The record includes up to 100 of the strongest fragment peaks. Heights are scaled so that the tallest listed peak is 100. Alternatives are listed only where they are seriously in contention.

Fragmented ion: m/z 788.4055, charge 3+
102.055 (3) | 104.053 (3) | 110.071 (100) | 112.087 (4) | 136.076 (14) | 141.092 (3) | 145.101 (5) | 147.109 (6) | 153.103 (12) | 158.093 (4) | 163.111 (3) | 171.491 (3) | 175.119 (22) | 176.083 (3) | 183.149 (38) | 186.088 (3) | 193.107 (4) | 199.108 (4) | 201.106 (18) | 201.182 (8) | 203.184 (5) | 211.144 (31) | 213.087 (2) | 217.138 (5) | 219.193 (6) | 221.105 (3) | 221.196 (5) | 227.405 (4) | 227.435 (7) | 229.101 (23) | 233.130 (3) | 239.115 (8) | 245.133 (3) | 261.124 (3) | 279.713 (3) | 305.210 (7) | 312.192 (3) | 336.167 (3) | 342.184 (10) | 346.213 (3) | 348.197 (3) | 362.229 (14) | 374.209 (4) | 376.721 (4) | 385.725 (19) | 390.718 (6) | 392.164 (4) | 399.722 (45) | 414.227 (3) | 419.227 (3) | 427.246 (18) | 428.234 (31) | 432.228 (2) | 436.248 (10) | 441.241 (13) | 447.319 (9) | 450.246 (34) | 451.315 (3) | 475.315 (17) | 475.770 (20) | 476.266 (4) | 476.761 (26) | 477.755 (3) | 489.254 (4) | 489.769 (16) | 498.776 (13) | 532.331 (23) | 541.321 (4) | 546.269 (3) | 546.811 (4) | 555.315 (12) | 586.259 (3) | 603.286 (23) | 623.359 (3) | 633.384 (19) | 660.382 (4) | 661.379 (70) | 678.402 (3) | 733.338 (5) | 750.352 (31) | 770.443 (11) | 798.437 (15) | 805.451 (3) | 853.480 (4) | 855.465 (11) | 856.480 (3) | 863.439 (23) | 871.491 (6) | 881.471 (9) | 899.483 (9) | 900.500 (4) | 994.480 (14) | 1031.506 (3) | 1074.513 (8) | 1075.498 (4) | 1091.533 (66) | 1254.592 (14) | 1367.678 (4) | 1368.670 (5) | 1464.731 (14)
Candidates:
1. (itraq8)-GLGEHTPLYPMLFGGGQER: very strong, 99%
Formula: C99[13C]7H163N28[15N]O30S; Theoretical neutral mass: 2362.2047 Da; Precursor error: -4.2 ppm; Intensity explained: 76%; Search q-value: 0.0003; Observed mass: 2362.195 Da
Annotation: imm. H at 110.071; b4+ at 661.379; y10+ at 1091.533; b5++ at 399.722; internal PL-CO at 183.149; b6++ at 450.246; internal PL at 211.144; y7+ at 750.352; internal PM at 229.101; y6+ at 603.286; y8+ at 863.439; b3+ at 532.331; y1+ at 175.119; a4+ at 633.384; internal PM-CO at 201.106; b2+ at 475.315; b7-H2O++ at 489.769; b5+ at 798.437; b1+ at 362.229; imm. Y at 136.076; y9+ at 994.480; y13+ at 1464.731; y11+ at 1254.592; b7++ at 498.776; b6-H2O++ at 441.241; b8++ at 555.315; a5+ at 770.443; internal PML at 342.184; a2+ at 447.319; b6-H2O+ at 881.471; b6+ at 899.483; y10-NH3+ at 1074.513; internal HT at 239.115; tag ion at 305.210; a6+ at 871.491; b5-H2O++ at 390.718; y7-NH3+ at 733.338; internal ML-CO at 217.138; y12+ isotope at 1368.670; internal PLY at 374.209; y12+ at 1367.678; y1-NH3+ at 158.093; imm. R-NH3 at 112.087; internal TP at 199.108; internal PMLF at 489.254; internal YPM at 392.164; y6-NH3+ at 586.259; internal TPL at 312.192; y5+ at 546.269; internal HT-H2O at 221.105; internal GQ at 186.088; imm. M at 104.053; internal YP-CO at 233.130; imm. E at 102.055; internal ML at 245.133; internal HTP at 336.167; internal YP at 261.124; y3+ at 432.228

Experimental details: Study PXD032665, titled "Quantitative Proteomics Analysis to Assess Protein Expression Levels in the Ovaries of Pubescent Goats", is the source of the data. Source organism: Capra hircus. Recorded for this sample: strain: Anhui white goat; material: ovary; itraq mix: prepubertal and pubertal ovaries. The proteins underwent trypsin digestion. Measurements were performed with Q Exactive HF as the instrument.